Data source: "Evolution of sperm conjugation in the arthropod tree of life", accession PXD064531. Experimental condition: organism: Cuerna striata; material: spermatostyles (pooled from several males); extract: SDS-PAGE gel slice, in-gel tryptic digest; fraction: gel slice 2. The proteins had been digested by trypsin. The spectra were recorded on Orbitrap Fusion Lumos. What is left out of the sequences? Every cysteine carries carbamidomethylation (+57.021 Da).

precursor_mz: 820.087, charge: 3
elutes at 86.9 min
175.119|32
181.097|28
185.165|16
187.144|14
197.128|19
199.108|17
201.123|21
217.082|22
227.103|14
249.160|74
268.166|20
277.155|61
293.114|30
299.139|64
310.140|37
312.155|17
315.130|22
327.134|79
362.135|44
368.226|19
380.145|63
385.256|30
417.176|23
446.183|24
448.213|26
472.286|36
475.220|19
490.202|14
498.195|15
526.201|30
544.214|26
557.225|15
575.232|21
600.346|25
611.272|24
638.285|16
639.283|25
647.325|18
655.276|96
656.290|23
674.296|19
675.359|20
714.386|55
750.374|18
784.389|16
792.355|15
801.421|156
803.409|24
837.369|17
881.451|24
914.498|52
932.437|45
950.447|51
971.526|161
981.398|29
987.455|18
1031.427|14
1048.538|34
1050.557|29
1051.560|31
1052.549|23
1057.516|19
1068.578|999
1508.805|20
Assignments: y1 = 175.119; y3 = 385.256; y4 = 472.286; y5 = 600.346; y6 = 714.386; y7 = 801.421; y8 = 914.498; y9 = 971.526; y10 = 1068.578; y14 = 1508.805; b2 = 277.155; b9 = 950.447; y3-NH3 = 368.226; y7-NH3 = 784.389; y10-NH3 = 1051.560; b9-H2O = 932.437; a2 = 249.160; internal PT-H2O = 181.097; internal PT = 199.108; internal LS = 201.123; internal SE = 217.082; internal EP = 227.103; internal IPG = 268.166
Hits:
  IYVGTSEAEPTEIPGLSNQSPIR [very high, 99%]
Modifications: none
Chemical formula: C107H172N28O38
Explained intensity: 64%
Backbone bonds with an ion: 11 of 22